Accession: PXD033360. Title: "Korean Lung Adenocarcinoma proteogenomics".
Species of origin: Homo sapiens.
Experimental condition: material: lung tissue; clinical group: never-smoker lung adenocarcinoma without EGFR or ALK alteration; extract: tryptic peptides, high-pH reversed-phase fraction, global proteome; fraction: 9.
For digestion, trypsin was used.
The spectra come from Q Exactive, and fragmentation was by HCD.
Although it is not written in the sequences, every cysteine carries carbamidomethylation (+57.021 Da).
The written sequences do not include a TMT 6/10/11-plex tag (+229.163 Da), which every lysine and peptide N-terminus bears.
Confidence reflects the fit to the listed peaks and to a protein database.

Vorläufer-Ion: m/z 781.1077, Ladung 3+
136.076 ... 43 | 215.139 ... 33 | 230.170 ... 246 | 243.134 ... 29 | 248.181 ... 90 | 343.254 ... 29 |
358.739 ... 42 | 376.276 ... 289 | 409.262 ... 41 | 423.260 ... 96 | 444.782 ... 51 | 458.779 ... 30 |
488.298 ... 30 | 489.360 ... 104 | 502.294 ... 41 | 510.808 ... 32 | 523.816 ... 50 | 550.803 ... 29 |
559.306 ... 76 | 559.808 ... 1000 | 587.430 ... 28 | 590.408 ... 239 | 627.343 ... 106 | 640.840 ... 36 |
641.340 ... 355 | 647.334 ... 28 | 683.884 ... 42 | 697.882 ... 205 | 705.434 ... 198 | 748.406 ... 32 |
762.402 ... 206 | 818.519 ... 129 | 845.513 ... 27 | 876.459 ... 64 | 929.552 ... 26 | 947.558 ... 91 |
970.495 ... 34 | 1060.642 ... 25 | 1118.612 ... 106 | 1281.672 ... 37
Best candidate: KEEASDYLELDTIK
Posterior probability: 99%
Theoretical neutral mass: 2340.3033 Da; Cleavages seen: 13 of 13; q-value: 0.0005; Organism: Homo sapiens; Observed mass: 2340.301 Da; Cleavage: one end was not made by the enzyme; Order not fixed by the main ion series: none
Annotated peaks: [(376.276, "y1"), (489.360, "y2"), (590.408, "y3"), (705.434, "y4"), (818.519, "y5"), (947.558, "y6"), (1060.642, "y7"), (587.430, "b1"), (358.739, "b2^2"), (845.513, "b3"), (423.260, "b3^2"), (458.779, "b4^2"), (502.294, "b5^2"), (1118.612, "b6"), (559.808, "b6^2"), (1281.672, "b7"), (641.340, "b7^2"), (697.882, "b8^2"), (762.402, "b9^2"), (876.459, "b11^2"), (929.552, "y6-H2O"), (550.803, "b6-H2O^2"), (215.139, "int(TI)"), (243.134, "int(LE)"), (136.076, "immonium Y"), (230.170, "tag ion")]